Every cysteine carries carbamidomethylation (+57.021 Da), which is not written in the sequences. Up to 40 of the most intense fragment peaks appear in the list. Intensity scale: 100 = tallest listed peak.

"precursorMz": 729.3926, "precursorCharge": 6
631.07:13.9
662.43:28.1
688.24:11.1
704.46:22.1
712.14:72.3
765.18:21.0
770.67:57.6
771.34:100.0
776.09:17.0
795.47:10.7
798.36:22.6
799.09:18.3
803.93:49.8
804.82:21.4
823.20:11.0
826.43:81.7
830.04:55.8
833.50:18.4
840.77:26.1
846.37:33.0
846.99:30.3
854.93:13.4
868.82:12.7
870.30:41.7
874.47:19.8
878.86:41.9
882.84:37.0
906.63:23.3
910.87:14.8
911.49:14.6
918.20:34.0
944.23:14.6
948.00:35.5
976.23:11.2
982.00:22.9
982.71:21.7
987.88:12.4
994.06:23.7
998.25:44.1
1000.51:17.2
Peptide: NIGVSNFEPEHLEALLAQVSIK(+8)PVINQVEYHPYLTQHK(+8)
Probability: 35%
Also possible: none in contention
Fragment matches:
| m/z | ion |
|---|---|
| 803.93 | y20^3+ |
| 870.30 | y22^3+ |
| 918.20 | b17^2+ |
| 982.00 | b18^2+ |
| 776.09 | y12^2+ |

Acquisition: Sample species: Staphylococcus aureus subsp. aureus str. Newman. The proteins underwent trypsin digestion. Tandem mass spectra were obtained by CID. MS2 resolution: low (0.5 m/z tolerance).